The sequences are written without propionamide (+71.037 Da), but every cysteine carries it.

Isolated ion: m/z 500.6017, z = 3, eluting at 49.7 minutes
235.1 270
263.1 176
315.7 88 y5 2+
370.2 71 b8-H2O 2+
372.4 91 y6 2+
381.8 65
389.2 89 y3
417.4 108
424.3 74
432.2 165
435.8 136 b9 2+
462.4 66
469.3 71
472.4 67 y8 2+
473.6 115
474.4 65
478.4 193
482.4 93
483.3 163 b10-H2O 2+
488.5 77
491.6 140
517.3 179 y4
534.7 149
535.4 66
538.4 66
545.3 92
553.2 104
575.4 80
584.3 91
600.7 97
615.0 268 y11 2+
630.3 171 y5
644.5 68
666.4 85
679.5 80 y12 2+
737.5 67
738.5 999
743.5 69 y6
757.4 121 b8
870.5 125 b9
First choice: AAEPGMTVIIQVDR
Probability: 99%
Modifications: none | Calculated monoisotopic mass: 1498.7814 Da | Explained intensity: 32% | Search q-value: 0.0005 | Precursor neutral mass: 1498.783 Da | Order not fixed by the main ion series: P4-M6, T7-V8, V12-R14

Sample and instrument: Conditions of this sample: run type: fraction series; organism: Methanosaeta and Candidatus Velamenicoccus archaeovorus (enrichment culture); material: cells; medium: methanogenic medium with limonene as carbon source; extract: 10 000 S pellet (10kS cells); fraction: gel slice 10. Protease used: trypsin. The mass spectrometer used was LTQ Orbitrap Velos, with CID as the fragmentation method. The fragment scans are low resolution (about ±0.5 m/z).